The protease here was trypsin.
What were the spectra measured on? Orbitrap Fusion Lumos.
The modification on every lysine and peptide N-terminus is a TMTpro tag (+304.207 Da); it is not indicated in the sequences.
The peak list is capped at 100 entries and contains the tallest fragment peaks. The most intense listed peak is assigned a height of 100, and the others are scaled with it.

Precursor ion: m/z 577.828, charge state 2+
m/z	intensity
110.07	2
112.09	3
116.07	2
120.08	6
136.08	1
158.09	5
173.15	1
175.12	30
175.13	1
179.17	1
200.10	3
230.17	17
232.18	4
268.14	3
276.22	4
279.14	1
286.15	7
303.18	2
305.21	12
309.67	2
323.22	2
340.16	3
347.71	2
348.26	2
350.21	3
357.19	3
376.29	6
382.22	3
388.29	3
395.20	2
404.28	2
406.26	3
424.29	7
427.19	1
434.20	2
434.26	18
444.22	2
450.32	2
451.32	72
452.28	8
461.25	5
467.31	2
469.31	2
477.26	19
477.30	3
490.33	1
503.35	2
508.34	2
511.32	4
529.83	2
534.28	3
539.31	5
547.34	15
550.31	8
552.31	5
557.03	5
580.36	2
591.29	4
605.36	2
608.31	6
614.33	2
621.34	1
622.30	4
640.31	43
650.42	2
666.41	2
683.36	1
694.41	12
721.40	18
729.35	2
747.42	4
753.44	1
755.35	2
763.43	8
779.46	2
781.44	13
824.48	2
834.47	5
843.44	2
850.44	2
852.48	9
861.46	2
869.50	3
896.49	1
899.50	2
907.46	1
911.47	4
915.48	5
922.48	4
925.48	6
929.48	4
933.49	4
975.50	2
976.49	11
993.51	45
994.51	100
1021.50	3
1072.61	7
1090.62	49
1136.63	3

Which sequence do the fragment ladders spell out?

Neutral precursor mass: 1153.641 Da, from m/z 577.828 at charge 2+.

Reading the y ions from the C-terminus, with water plus a proton (19.018) as the start:
y1 175.12: +156.10 = R
y2 303.18: +128.06 = Q
y4 461.25: +158.07 = a gap that fits A + S, or G + T (order open)
y5 608.31: +147.06 = F
y6 721.40: +113.09 = L/I
Step from the last y ion to MH+: 433.25 = E with the terminal +304.21

b fragments, read from the N-terminus, starting with one proton (1.007):
b1 434.26: +433.25 = E with the terminal +304.21
b2 547.34: +113.08 = L/I
b3 694.41: +147.07 = F
b4 781.44: +87.03 = S
b5 852.48: +71.04 = A
Last b ion to whole peptide (MH+, less water): 284.16 = a gap that fits Q + R (order open)

The sequence assigned to this spectrum is EIFSAQR, and its computed mass is 1153.642 Da. The masses do not tell L from I, so that choice is not read from the ladders.

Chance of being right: 99%
Peak annotations: 175.12 y1, 303.18 y2, 461.25 y4, 608.31 y5, 721.40 y6, 434.26 b1, 547.34 b2, 694.41 b3, 781.44 b4, 852.48 b5, 158.09 y1-NH3, 286.15 y2-NH3, 357.19 y3-NH3, 444.22 y4-NH3, 591.29 y5-NH3, 763.43 b4-H2O, 834.47 b5-H2O, 406.26 a1, 666.41 a3, 753.44 a4, 824.48 a5, 434.20 int. FSAQ, 112.09 R-NH3 immonium, 120.08 F immonium, 305.21 tag ion